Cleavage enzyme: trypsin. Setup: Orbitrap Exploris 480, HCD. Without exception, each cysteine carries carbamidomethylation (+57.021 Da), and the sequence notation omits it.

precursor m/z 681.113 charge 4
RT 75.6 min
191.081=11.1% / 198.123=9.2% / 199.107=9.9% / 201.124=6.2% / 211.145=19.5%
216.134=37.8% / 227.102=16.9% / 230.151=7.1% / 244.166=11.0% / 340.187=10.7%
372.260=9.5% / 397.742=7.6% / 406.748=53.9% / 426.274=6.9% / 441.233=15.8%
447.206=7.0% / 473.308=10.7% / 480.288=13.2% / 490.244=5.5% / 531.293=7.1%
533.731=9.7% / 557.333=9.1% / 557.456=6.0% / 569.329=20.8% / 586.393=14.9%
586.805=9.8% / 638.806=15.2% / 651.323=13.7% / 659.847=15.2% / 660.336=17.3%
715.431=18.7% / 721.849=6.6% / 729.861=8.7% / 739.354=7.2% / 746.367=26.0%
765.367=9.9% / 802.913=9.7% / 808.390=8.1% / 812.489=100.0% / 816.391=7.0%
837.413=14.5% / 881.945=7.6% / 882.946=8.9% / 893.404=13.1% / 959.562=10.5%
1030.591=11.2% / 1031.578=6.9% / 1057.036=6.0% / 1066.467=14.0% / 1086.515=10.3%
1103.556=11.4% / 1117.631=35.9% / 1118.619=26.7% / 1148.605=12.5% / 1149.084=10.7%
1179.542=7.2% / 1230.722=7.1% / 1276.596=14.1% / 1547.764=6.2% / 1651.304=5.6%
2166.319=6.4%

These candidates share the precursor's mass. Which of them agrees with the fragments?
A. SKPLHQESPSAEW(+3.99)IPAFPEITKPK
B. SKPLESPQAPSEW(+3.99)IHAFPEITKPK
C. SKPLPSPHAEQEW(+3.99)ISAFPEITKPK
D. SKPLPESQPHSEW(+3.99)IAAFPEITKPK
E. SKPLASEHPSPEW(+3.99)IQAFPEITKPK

Candidate C.

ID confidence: probable
Ion assignments: 198.123: b2-H2O+; 199.107: b2-NH3+; 201.124: internal IS; 211.145: internal PL; 216.134: b2+; 227.102: internal PE; 230.151: internal TK; 244.166: y2+; 340.187: internal PEI; 372.260: y3+; 397.742: y7-H2O++; 406.748: y7++; 426.274: b4+; 441.233: internal PEIT; 473.308: y4+; 480.288: y8++; 490.244: internal PSPHA; 569.329: internal PEITK; 586.393: y5+; 586.805: b11++; 651.323: b12++; 715.431: y6+; 746.367: b13++; 802.913: b14++; 812.489: y7+; 837.413: b15-H2O++; 881.945: b16++; 959.562: y8+; 1030.591: y9+; 1117.631: y10+; 1148.605: y20++; 1230.722: y11+